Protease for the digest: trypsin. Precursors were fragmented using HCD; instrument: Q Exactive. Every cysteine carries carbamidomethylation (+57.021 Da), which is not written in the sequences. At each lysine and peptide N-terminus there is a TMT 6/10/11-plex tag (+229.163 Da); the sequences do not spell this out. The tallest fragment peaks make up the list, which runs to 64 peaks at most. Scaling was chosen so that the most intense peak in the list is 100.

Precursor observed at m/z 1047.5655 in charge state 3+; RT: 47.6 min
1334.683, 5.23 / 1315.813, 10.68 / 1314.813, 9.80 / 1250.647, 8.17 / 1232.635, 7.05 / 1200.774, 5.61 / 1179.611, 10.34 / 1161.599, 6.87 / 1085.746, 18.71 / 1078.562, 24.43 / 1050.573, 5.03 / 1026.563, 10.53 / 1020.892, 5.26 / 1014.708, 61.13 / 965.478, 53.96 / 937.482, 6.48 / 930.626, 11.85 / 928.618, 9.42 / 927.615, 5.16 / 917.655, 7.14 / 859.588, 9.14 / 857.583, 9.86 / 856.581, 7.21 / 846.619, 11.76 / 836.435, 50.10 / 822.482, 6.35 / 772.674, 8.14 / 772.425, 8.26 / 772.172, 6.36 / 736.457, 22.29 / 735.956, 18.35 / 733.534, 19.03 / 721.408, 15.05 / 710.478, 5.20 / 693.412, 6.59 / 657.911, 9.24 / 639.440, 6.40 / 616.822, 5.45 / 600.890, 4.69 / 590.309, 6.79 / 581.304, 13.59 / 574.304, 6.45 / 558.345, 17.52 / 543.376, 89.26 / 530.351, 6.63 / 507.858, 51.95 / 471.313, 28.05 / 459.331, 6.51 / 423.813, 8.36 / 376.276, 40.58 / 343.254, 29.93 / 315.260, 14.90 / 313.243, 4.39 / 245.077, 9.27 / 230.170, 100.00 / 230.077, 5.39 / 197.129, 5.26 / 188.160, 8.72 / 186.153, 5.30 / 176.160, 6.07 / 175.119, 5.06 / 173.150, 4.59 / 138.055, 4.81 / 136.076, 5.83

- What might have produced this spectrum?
  LQSYDEITAM[Oxidation]TGDGVNDAPALKK
P(correct): 99%

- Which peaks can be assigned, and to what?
  immonium Y at 136.076, internal ND at 230.077, cleaved tag at 230.170, internal DE at 245.077, a1 at 315.260, b1 at 343.254, y1 at 376.276, y3++ at 423.813, y4++ at 459.331, b2 at 471.313, y5++ at 507.858, a3 at 530.351, y6++ at 543.376, b3 at 558.345, y7++ at 600.890, internal PALK at 639.440, y8++ at 657.911, a4 at 693.412, b4 at 721.408, y2 at 733.534, y10++ at 735.956, y10++ iso1 at 736.457, b5 at 836.435, y3 at 846.619, y4 at 917.655, a6 at 937.482, b6 at 965.478, y5 at 1014.708, a7 at 1050.573, b7 at 1078.562, y6 at 1085.746, b8-H2O at 1161.599, b8 at 1179.611, y7 at 1200.774, b9-H2O at 1232.635, b9 at 1250.647, y8 at 1314.813, y8 iso1 at 1315.813

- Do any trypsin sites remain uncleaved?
  missed=1; after K22.

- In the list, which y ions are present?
  y1, y2, y3, y4, y5, y6, y7, y8 and y10.

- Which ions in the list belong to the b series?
  b1, b2, b3, b4, b5, b6, b7, b8 and b9.

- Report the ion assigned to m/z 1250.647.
  Ion: b9. m/z: 1250.647. Corresponds to the first 9 residues (LQSYDEITA), charge 1+.